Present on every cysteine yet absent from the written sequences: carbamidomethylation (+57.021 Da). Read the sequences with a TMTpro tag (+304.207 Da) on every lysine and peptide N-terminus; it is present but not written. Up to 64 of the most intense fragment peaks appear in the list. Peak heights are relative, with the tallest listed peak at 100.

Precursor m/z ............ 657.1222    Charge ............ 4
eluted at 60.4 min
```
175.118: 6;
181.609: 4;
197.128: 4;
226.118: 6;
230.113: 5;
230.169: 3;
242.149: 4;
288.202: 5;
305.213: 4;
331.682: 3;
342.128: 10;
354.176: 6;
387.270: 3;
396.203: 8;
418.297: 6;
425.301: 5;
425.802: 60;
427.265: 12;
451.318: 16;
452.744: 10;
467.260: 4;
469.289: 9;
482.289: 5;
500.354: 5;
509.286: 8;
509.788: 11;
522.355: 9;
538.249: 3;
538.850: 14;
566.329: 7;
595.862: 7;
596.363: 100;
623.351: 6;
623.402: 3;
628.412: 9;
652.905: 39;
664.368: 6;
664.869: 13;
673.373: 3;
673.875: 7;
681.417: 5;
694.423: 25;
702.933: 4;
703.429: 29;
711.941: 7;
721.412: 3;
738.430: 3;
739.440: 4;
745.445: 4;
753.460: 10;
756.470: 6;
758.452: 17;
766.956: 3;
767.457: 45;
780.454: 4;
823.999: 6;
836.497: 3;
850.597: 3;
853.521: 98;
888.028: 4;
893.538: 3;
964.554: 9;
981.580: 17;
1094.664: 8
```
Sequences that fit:
  YGHELLINTLITSGADTAK (90%)
PTMs: only the fixed ones
Molecular formula: C105[13C]14H195N25[15N]4O36
Calculated mass: 2624.4671 Da
Cleavages seen: 9 of 18
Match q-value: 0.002
Residues whose order the peaks leave open: Y1-H3, I7-T9, L10-A15
Peak identities:
```
175.118: 6 unassigned;
181.609: 4 unassigned;
197.128: 4 unassigned;
226.118: 6 unassigned;
230.113: 5 unassigned;
230.169: 3 unassigned;
242.149: 4 unassigned;
288.202: 5 unassigned;
305.213: 4 tag ion;
331.682: 3 b3²⁺;
342.128: 10 unassigned;
354.176: 6 unassigned;
387.270: 3 unassigned;
396.203: 8 b4²⁺;
418.297: 6 unassigned;
425.301: 5 unassigned;
425.802: 60 unassigned;
427.265: 12 unassigned;
451.318: 16 y1;
452.744: 10 b5²⁺;
467.260: 4 unassigned;
469.289: 9 unassigned;
482.289: 5 unassigned;
500.354: 5 unassigned;
509.286: 8 b6²⁺;
509.788: 11 unassigned;
522.355: 9 y2;
538.249: 3 unassigned;
538.850: 14 unassigned;
566.329: 7 unassigned;
595.862: 7 unassigned;
596.363: 100 unassigned;
623.351: 6 unassigned;
623.402: 3 y3;
628.412: 9 unassigned;
652.905: 39 unassigned;
664.368: 6 b9-H2O²⁺;
664.869: 13 unassigned;
673.373: 3 b9²⁺;
673.875: 7 unassigned;
681.417: 5 unassigned;
694.423: 25 unassigned;
702.933: 4 unassigned;
703.429: 29 unassigned;
711.941: 7 unassigned;
721.412: 3 unassigned;
738.430: 3 y4;
739.440: 4 unassigned;
745.445: 4 unassigned;
753.460: 10 unassigned;
756.470: 6 unassigned;
758.452: 17 unassigned;
766.956: 3 unassigned;
767.457: 45 unassigned;
780.454: 4 unassigned;
823.999: 6 unassigned;
836.497: 3 unassigned;
850.597: 3 unassigned;
853.521: 98 unassigned;
888.028: 4 unassigned;
893.538: 3 unassigned;
964.554: 9 unassigned;
981.580: 17 unassigned;
1094.664: 8 unassigned
```

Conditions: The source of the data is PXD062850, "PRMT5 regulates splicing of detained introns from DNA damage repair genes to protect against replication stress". The sample under study is from Homo sapiens. The digesting enzyme was trypsin. Mass spectrometer: Orbitrap Eclipse. Fragmentation method: HCD.